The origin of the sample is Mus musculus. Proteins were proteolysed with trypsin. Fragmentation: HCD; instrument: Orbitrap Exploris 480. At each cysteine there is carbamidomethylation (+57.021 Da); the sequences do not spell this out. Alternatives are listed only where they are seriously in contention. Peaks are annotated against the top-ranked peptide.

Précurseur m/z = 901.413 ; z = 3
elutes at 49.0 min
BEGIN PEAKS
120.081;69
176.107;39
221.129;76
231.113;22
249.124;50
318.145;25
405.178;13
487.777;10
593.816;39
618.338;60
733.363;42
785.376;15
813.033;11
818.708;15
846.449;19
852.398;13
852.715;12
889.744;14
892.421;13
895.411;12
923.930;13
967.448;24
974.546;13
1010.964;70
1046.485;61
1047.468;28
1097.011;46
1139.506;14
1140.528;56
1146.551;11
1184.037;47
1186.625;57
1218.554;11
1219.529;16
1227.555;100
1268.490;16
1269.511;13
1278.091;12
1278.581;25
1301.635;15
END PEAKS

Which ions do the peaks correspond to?
618.338: y5
733.363: y6
846.449: y7
974.546: y8
487.777: y8(2+)
1186.625: y10
593.816: y10(2+)
785.376: y13(2+)
923.930: y15(2+)
967.448: y16(2+)
1010.964: y17(2+)
1046.485: y18(2+)
1097.011: y19(2+)
1140.528: y20(2+)
1184.037: y21(2+)
1227.555: y22(2+)
818.708: y22(3+)
1278.091: y23(2+)
249.124: b2
1218.554: y22-H2O(2+)
231.113: b2-H2O
318.145: b3-H2O
405.178: b4-H2O
221.129: a2
895.411: precursor-H2O(3+)
120.081: imm F

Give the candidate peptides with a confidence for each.
#1 FTSSSTASSYNHMDPDKLN[Deamidated]GLWSR | 0.99